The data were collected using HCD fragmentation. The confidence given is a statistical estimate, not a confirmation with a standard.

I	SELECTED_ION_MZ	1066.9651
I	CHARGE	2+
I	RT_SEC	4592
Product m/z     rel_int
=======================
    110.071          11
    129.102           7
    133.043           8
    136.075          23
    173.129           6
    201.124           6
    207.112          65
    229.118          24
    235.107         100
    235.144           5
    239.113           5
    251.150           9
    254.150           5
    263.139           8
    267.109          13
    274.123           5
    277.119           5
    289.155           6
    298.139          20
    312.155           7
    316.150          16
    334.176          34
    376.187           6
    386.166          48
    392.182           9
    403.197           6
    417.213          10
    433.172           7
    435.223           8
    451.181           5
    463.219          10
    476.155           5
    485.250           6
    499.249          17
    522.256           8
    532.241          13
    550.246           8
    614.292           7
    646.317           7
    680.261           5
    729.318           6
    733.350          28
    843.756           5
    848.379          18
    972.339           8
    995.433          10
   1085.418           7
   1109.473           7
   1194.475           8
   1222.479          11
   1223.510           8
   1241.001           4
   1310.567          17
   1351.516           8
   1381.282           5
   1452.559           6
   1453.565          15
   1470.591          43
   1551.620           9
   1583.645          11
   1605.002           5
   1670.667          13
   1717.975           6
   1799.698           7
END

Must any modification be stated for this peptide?
Yes, it carries carbamidomethylation on C7.

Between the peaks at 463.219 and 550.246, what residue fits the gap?
Subtraction gives 87.027, which matches the residue mass of serine (S) (87.032).

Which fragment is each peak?
y3	386.166
y4	499.249
y5	646.317
y6	733.350
y7	848.379
y8	995.433
y9	1109.473
y11	1310.567
y12	1470.591
b2	235.107
b3	334.176
b4	463.219
b5	550.246
y12-17	1453.565
b5-18	532.241
a2	207.112
a4	435.223
a5	522.256
int. SI-28	173.129
int. SI	201.124
int. VE	229.118
int. YV-28	235.144
int. HE-28	239.113
int. LH	251.150
int. YV	263.139
int. HE	267.109
int. IC[Carbamidomethyl]	274.123
int. VES-18	298.139
int. VES	316.150
int. YVE	392.182
int. C[Carbamidomethyl]SNN	476.155
int. SFLH	485.250
imm H	110.071
imm C(cam)	133.043
imm Y	136.075

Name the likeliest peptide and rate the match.
AYVESIC[Carbamidomethyl]SNNFDSFLHET
How sure: 0.99
Lower-ranked matches: none found

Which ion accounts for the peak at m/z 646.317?
m/z 646.317 is identified as y5, representing the last 5 residues (FLHET), charge 1+.